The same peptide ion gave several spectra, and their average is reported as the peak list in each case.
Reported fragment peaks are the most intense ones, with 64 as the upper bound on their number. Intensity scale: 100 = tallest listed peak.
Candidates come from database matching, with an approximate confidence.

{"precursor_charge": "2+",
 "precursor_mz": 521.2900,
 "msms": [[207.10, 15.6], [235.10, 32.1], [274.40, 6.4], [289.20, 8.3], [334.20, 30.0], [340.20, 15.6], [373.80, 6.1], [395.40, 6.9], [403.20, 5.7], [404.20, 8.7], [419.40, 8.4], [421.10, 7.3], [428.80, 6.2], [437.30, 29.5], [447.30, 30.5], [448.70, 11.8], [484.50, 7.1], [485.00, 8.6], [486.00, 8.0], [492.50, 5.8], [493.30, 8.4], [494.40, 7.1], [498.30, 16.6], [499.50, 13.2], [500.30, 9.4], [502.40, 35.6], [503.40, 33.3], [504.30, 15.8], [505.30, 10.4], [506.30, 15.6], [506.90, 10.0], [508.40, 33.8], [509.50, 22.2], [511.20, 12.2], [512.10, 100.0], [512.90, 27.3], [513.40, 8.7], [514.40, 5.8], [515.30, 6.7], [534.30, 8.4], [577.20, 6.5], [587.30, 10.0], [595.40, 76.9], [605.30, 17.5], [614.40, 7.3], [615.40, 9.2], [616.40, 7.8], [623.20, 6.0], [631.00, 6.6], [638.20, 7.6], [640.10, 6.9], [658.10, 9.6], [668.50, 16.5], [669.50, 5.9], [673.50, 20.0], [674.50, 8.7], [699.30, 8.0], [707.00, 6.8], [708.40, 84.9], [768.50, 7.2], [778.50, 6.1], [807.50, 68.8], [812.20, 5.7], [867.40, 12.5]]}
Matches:
* AYVLSAYVR (confident, 99%)
Modified residues: none
Chemical formula: C49H76N12O13
Bond coverage: 7 of 8
Protein match: Actin-related protein 2/3 complex subunit 1 (arc1, P78774)
Residues: 170-178
Fragment annotation:
207.10,a_2
235.10,b_2
334.20,b_3
404.20,y_7²⁺
437.30,y_3
447.30,b_4
506.30,a_5
508.40,y_4
512.10,precursor-H2O²⁺
534.30,b_5
587.30,b_6-H2O
595.40,y_5
605.30,b_6
708.40,y_6
768.50,b_7
807.50,y_7
867.40,b_8

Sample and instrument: The sample is from Schizosaccharomyces pombe. Frag. method: CID. The fragment scans are low resolution (about ±0.5 m/z).